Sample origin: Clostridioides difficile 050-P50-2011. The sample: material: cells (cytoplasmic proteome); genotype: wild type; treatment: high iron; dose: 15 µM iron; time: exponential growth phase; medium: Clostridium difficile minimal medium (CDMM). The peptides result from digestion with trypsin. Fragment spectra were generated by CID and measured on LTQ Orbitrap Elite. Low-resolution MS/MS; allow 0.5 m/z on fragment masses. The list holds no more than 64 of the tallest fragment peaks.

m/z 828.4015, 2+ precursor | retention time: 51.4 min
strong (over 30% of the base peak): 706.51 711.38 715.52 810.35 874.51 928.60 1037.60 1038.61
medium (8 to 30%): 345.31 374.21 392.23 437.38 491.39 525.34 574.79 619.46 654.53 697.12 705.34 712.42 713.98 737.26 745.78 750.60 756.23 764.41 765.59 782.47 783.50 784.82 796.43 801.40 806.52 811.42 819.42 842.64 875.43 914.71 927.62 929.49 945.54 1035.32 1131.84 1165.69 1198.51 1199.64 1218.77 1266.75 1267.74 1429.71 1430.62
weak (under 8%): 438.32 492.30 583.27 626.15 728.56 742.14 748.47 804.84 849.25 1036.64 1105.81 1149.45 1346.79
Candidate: LIYTQYYGESGAYK
Assignment confidence: 0.99
Precursor error: +0.3 ppm; Intensity explained: 68%; Backbone bonds with an ion: 10 of 13; Observed mass: 1654.788 Da; Residues the ladder does not order: G11-A12, Y13-K14
What each peak is:
* 715.52 = y12 2+
* 1037.60 = y9
* 711.38 = y7
* 874.51 = y8
* 706.51 = y12-H2O 2+
* 1038.61 = y9 isotope
* 928.60 = b7-NH3
* 782.47 = b6
* 1165.69 = y10
* 945.54 = b7
* 525.34 = y5
* 712.42 = y7 isotope
* 764.41 = b6-H2O
* 927.62 = b7-H2O
* 1430.62 = y12 isotope
* 1266.75 = y11
* 1429.71 = y12
* 875.43 = y8 isotope
* 491.39 = b4
* 819.42 = parent-H2O 2+
* 783.50 = b6 isotope
* 765.59 = b6-H2O isotope
* 1267.74 = y11 isotope
* 1218.77 = b10
* 929.49 = b7-NH3 isotope
* 654.53 = y6
* 619.46 = b5
* 1346.79 = b12
* 583.27 = y10 2+